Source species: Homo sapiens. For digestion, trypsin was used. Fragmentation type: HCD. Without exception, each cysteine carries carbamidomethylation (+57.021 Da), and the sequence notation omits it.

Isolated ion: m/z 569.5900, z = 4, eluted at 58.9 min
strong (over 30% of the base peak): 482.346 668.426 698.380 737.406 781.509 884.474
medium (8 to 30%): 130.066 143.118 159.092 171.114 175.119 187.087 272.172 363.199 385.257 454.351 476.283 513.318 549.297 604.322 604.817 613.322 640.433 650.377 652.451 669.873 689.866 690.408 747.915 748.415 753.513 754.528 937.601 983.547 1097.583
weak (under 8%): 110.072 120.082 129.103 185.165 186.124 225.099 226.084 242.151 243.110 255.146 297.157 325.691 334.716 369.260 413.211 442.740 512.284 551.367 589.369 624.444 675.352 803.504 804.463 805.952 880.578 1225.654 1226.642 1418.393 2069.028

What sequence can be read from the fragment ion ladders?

The precursor sits at m/z 569.5900 with charge 4+, so the neutral mass is 2274.331 Da.

We read the y series from the C-terminus, starting from water plus a proton (19.018):
y1 175.119: +156.101 = R
y2 272.172: +97.053 = P
y3 385.257: +113.085 = L/I
y4 513.318: +128.061 = Q
y5 650.377: +137.059 = H
y6 737.406: +87.029 = S
y7 884.474: +147.068 = F
y8 983.547: +99.073 = V
y9 1097.583: +114.036 = N
y10 1225.654: +128.071 = Q
How far from the last y ion to MH+? 1049.68 = a gap, not read here

The b series is read from the N-terminus and starts from a proton (1.007):
b? 369.260: +368.253 = a gap, not read here
b? 482.346: +113.086 = L/I
b? 668.426: +186.080 = W
b? 781.509: +113.083 = L/I
b? 880.578: +99.069 = V
b? 937.601: +57.023 = G

From b 937.601, y 1225.654 and the neutral mass: 113.09 = L/I

So far the sequence reads <368.253>LWLVGLQNVFSHQLPR, with masses in place of the unread parts. Read L as L or I.

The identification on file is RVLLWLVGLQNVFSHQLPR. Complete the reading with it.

RVL weighs 368.254, for the gap of 368.253.
The whole peptide comes to 2274.311 Da, against 2274.331 measured.

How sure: 90%
Assigned peaks:
110.072,imm H
120.082,imm F
143.118,GL-CO internal
159.092,imm W
171.114,GL internal
175.119,y1
225.099,SH internal
242.151,LQ internal
243.110,QN internal
255.146,y2-NH3
272.172,y2
325.691,y5 2+
334.716,b5 2+
369.260,b3
385.257,y3
442.740,y7 2+
454.351,a4
482.346,b4
513.318,y4
549.297,y9 2+
604.322,y10-H2O 2+
604.817,y10-NH3 2+
613.322,y10 2+
640.433,a5
650.377,y5
668.426,b5
669.873,y11 2+
689.866,y12-NH3 2+
698.380,y12 2+
737.406,y6
747.915,y13 2+
748.415,y13 2+ isotope
753.513,a6
781.509,b6
804.463,y14 2+
880.578,b7
884.474,y7
937.601,b8
983.547,y8
1097.583,y9
1225.654,y10